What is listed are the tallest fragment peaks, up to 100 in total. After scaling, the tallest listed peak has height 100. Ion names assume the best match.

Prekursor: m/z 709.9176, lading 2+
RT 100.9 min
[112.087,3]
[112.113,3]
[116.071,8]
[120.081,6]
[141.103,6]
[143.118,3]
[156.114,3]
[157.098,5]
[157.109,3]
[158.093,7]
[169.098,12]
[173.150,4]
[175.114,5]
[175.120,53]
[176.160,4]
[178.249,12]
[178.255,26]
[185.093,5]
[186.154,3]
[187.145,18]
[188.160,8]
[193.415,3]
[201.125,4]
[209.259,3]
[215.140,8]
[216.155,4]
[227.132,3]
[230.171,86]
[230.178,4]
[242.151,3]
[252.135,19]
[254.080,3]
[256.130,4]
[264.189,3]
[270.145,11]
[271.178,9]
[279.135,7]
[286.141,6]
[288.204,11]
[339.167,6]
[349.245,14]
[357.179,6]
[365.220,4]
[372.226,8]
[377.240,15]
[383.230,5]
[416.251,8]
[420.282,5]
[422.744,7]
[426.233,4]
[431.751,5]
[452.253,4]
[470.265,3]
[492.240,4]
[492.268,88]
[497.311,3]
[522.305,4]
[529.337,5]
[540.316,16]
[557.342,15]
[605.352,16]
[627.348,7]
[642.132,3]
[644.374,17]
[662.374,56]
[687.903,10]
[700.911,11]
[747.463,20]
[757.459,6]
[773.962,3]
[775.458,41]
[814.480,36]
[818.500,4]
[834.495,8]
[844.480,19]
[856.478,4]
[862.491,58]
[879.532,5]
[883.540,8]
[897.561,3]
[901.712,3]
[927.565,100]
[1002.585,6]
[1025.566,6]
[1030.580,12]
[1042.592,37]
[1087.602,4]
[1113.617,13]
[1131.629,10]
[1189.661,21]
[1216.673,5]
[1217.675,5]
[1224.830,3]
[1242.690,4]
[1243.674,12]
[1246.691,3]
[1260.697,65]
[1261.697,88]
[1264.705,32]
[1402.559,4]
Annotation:
y1	175.120
y2	288.204
y5	557.342
y6	644.374
y7	757.459
y8	814.480
y9	927.565
y10	1042.592
b1	377.240
b2	492.268
b3	605.352
b4	662.374
b5	775.458
b6	862.491
b8	1030.580
b9	1131.629
y1-H2O	157.109
y1-NH3	158.093
y2-NH3	271.178
y3-NH3	372.226
y5-NH3	540.316
y6-NH3	627.348
y10-NH3	1025.566
b6-H2O	844.480
b9-H2O	1113.617
a1	349.245
a5	747.463
a6	834.495
a8	1002.585
precursor-H2O++	700.911
PA-CO internal	141.103
SP-CO internal	157.098
PA internal	169.098
SP internal	185.093
TI-CO internal	187.145
IS internal	201.125
TI internal	215.140
PAT-H2O internal	252.135
SPA internal	256.130
PAT internal	270.145
DLG internal	286.141
SPAT internal	357.179
PATI internal	383.230
Imm-R-NH3	112.087
Imm-F	120.081
whole tag	230.171
Peptide: (tmt)-FDLGISPATIR, probability 99%
Molecular formula: C62[13C]4H108N15[15N]O18 | Monoisotopic mass: 1417.8132 Da | Precursor mass error: +5.2 ppm | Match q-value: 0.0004 | Protein: Heat-inducible transcription repressor HrcA (hrcA, B8FUN6) | Position in protein: 34-44 | Species: Desulfitobacterium hafniense | Precursor neutral mass: 1417.821 Da

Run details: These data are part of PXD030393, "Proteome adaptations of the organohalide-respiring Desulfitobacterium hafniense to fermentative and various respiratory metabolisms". Species: Desulfitobacterium hafniense DCB-2. Recorded for this sample: strain: DCB-2; material: cells; extract: OFF-Gel peptide fraction; fraction: 06. Proteins were digested with trypsin. Data were collected with HCD fragmentation on Orbitrap Fusion Lumos.